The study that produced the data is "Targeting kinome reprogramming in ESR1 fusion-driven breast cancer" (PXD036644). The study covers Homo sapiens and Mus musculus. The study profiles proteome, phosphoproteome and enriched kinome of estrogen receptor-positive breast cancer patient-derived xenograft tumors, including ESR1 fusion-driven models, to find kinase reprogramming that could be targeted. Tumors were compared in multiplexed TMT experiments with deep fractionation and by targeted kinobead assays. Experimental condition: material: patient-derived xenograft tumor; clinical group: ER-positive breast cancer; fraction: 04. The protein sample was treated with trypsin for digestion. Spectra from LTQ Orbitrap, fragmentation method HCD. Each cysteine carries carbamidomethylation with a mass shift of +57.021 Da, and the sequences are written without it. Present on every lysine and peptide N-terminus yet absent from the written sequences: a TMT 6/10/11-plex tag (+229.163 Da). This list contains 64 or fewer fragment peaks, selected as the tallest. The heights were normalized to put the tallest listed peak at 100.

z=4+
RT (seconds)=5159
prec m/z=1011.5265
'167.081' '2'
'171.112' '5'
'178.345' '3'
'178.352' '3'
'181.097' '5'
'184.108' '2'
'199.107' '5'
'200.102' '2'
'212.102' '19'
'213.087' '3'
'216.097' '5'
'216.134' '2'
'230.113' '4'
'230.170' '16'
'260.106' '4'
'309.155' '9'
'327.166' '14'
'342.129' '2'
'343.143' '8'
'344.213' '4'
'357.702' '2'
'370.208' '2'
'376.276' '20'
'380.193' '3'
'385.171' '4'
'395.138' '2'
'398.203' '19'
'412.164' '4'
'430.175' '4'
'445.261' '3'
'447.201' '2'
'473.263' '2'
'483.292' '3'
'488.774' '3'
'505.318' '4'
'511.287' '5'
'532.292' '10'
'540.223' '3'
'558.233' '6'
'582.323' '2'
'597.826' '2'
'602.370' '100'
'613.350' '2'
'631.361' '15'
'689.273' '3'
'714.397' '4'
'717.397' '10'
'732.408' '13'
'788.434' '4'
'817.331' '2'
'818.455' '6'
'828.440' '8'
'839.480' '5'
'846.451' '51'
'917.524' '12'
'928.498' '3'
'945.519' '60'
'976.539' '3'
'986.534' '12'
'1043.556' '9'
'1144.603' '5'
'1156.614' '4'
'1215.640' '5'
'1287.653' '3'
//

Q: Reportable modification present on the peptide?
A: None.

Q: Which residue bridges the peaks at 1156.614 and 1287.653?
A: The distance between the peaks is 131.039, which fits the residue mass of methionine (M), 131.040.

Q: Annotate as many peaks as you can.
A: [(376.276, "y1"), (505.318, "y2"), (602.370, "y3"), (717.397, "y4"), (788.434, "y5"), (986.534, "y7"), (1043.556, "y8"), (1144.603, "y9"), (1215.640, "y10"), (344.213, "b1"), (445.261, "b2"), (532.292, "b3"), (631.361, "b4"), (732.408, "b5"), (846.451, "b6"), (945.519, "b7"), (1156.614, "b9"), (1287.653, "b10"), (613.350, "b4-H2O"), (714.397, "b5-H2O"), (828.440, "b6-H2O"), (928.498, "b7-NH3"), (818.455, "a6"), (917.524, "a7"), (171.112, "int. GI"), (181.097, "int. PT-H2O"), (184.108, "int. PN-CO"), (199.107, "int. PT"), (200.102, "int. QA"), (212.102, "int. PN"), (213.087, "int. DP"), (216.097, "int. TN"), (230.113, "int. QT"), (260.106, "int. QM"), (309.155, "int. PTQ-H2O"), (327.166, "int. PTQ"), (342.129, "int. DPE"), (343.143, "int. PNM"), (385.171, "int. PTAD"), (398.203, "int. PTQA"), (430.175, "int. PNMS"), (511.287, "int. PTQAI"), (558.233, "int. PNMSQ"), (582.323, "int. PTQAIA"), (689.273, "int. PNMSQM"), (230.170, "tag ion")]

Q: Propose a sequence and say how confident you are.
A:
1. NTSVTNVPNMSQMQTSVGIVPTQAIATGPTADPEK, confident

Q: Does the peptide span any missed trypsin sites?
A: None were missed.

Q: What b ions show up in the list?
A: b1, b2, b3, b4, b5, b6, b7, b9 and b10.

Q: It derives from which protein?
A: CREB-binding protein (CREBBP, Q92793, Homo sapiens), residues 316 to 350.